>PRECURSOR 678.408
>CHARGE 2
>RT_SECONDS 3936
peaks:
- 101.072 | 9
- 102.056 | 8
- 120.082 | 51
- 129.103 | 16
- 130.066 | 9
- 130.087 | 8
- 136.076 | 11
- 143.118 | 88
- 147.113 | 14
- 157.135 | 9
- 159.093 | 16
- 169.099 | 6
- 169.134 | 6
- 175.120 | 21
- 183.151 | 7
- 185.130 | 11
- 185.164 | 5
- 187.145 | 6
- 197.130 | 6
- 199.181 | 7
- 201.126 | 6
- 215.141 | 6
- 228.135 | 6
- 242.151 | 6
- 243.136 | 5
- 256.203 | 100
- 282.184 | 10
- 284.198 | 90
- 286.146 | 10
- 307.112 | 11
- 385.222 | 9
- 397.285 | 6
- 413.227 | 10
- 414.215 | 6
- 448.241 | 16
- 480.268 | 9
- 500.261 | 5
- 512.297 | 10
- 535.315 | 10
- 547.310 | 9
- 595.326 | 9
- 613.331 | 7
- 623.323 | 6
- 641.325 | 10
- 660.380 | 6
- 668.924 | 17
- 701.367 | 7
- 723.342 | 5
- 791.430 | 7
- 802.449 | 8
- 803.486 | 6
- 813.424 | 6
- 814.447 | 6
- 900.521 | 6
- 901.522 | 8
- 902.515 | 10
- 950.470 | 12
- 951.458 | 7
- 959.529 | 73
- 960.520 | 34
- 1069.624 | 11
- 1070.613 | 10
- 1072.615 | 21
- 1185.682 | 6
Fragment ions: {"y1 +K": 147.11, "y4 +TAE": 448.24, "y5 +V": 547.31, "y7 +LM": 791.43, "y9 +PA": 959.53, "y9²⁺": 480.27, "y10 +I": 1072.62, "y11 +L": 1185.68, "b2 +(cam)-IL": 284.20, "b3 +I": 397.29, "y1-H2O": 129.10, "y1-NH3": 130.09, "a1": 143.12, "a2": 256.20, "int. AL-CO": 157.14, "int. PA": 169.10, "int. AL": 185.13, "int. VT": 201.13, "int. IPA": 282.18, "int. PALM": 413.23, "immonium E": 102.06}
Interpretation: (cam)-ILIPALMVTAEK
Chance of being right: 75%
Observed mass: 1354.801 Da

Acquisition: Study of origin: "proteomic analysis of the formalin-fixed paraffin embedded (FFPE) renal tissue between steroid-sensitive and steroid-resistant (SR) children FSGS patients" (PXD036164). Sample: Homo sapiens. The sample: material: kidney biopsy, formalin-fixed paraffin-embedded; clinical group: focal segmental glomerulosclerosis (children). The proteins underwent trypsin digestion. Spectra from Q Exactive HF, fragmentation method HCD.